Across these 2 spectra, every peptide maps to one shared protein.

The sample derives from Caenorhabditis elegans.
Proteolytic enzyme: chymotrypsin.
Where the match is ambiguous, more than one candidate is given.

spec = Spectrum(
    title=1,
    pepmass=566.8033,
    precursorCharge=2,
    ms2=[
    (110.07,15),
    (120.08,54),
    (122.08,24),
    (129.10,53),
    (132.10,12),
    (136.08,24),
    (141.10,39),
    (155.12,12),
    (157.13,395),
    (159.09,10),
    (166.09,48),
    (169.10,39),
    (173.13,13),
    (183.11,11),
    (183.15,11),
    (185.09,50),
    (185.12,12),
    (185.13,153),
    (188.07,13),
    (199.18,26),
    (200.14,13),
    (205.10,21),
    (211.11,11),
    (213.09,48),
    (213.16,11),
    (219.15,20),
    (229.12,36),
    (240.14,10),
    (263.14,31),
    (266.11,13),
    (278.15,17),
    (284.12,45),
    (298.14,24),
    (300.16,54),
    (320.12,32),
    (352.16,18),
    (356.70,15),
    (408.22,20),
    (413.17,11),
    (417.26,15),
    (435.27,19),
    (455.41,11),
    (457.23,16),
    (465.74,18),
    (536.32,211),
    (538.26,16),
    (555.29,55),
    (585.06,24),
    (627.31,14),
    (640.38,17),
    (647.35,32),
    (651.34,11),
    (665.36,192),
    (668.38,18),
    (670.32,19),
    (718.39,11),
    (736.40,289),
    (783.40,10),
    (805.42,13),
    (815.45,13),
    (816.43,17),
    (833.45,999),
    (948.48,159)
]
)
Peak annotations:
mz,ion
166.09,y1 +F
435.27,y3 +RI
536.32,y4 +T
665.36,y5 +E
736.40,y6 +A
833.45,y7 +P
948.48,y8 +D
185.13,b2 +AI
300.16,b3 +D
417.26,y3-H2O
647.35,y5-H2O
718.39,y6-H2O
815.45,y7-H2O
816.43,y7-NH3
408.22,y7-H2O²⁺
465.74,y8-H2O²⁺
157.13,a2
141.10,internal PA-CO
169.10,internal PA
185.09,internal DP-CO
213.09,internal DP
229.12,internal ID
284.12,internal DPA
298.14,internal PAE
413.17,internal DPAE
555.29,internal PAETR
668.38,internal PAETRI
120.08,Imm-F
ID: AIDPAETRIF, secure

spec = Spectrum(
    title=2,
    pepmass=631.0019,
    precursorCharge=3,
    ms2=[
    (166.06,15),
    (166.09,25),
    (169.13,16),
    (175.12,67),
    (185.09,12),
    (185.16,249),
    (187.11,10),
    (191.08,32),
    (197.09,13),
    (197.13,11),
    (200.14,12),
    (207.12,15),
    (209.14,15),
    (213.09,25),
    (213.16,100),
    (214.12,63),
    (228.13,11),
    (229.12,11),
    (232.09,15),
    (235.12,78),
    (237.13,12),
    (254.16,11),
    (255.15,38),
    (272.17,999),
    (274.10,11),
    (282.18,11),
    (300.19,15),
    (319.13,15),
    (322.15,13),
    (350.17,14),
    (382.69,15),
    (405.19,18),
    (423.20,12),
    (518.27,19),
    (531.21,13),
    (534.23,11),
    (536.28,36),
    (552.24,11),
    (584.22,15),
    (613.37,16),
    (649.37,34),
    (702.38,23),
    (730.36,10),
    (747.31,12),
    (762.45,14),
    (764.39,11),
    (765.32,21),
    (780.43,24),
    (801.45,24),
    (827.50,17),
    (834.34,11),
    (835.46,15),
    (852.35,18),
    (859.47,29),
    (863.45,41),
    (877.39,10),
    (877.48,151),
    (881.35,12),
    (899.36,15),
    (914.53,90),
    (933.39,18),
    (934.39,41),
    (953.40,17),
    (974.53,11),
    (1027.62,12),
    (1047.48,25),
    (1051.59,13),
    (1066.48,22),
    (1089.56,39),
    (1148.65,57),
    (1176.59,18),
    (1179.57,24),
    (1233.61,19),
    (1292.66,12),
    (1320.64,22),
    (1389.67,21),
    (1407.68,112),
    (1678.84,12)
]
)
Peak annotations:
mz,ion
175.12,y1 +R
272.17,y2 +P
613.37,y5 +IID
827.50,y7 +TI
914.53,y8 +S
1051.59,y9 +H
1148.65,y10 +P
1678.84,y16
213.16,b2 +LV
300.19,b3 +S
254.16,y2-H2O
255.15,y2-NH3
282.18,b3-H2O
185.16,a2
185.09,internal SP
187.11,internal VS
207.12,internal PH-CO
213.09,internal PD
229.12,internal ID
232.09,internal SSG
235.12,internal PH
319.13,internal SSGS
322.15,internal PHS
423.20,internal PHST
534.23,internal PDPHS
536.28,internal PHSTI
649.37,internal PHSTII
ID: LVSSGSPDPHSTIIIDPR, secure

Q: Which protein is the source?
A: Pre-rRNA-processing protein pro-1 (pro-1, Q22006).

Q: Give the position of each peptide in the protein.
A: LVSSGSPDPHSTIIIDPR (21-38), AIDPAETRIF (238-247).

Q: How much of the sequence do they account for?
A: A total of 28 of 529 residues (5%).